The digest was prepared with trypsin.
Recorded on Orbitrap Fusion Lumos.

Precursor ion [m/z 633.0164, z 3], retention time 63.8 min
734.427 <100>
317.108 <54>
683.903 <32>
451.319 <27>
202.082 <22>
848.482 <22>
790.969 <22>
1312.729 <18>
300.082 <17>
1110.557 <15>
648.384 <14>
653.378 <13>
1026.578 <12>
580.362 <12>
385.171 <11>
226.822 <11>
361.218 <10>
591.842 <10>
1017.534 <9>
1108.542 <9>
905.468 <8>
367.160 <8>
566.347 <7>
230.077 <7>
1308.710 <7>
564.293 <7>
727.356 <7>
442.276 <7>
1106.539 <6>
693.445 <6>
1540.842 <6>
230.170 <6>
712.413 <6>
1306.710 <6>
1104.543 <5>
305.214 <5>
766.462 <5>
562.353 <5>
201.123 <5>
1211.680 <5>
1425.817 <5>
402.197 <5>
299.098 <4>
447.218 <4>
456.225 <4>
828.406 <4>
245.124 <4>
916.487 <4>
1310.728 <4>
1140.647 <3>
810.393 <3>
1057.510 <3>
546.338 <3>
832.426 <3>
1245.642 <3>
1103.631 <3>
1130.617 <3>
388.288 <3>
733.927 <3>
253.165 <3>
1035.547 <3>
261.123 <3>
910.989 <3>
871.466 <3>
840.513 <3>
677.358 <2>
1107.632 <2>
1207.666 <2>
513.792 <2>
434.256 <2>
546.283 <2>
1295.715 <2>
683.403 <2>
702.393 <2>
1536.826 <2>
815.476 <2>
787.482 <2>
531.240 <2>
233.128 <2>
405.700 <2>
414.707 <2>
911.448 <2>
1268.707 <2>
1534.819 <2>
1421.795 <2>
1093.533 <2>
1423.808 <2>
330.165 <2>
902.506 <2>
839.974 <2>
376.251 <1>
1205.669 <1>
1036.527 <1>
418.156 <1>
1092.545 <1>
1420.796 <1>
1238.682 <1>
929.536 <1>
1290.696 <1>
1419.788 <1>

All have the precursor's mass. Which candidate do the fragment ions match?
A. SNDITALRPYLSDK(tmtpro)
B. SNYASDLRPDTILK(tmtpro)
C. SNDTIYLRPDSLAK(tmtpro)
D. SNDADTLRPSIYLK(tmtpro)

Select A (SNDITALRPYLSDK(tmtpro)).

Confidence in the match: 99%
Labelled peaks: 451.319 is y1 | 566.347 is y2 | 653.378 is y3 | 766.462 is y4 | 1026.578 is y6 | 513.792 is y6 2+ | 591.842 is y7 2+ | 648.384 is y8 2+ | 683.903 is y9 2+ | 734.427 is y10 2+ | 790.969 is y11 2+ | 848.482 is y12 2+ | 202.082 is b2 | 317.108 is b3 | 531.240 is b5 | 871.466 is b8 | 839.974 is y12-NH3 2+ | 299.098 is b3-H2O | 300.082 is b3-NH3 | 201.123 is int(LS) | 230.077 is int(ND) | 233.128 is int(PY-CO) | 261.123 is int(PY) | 330.165 is int(DIT) | 442.276 is int(TALR) | 305.214 is tag ion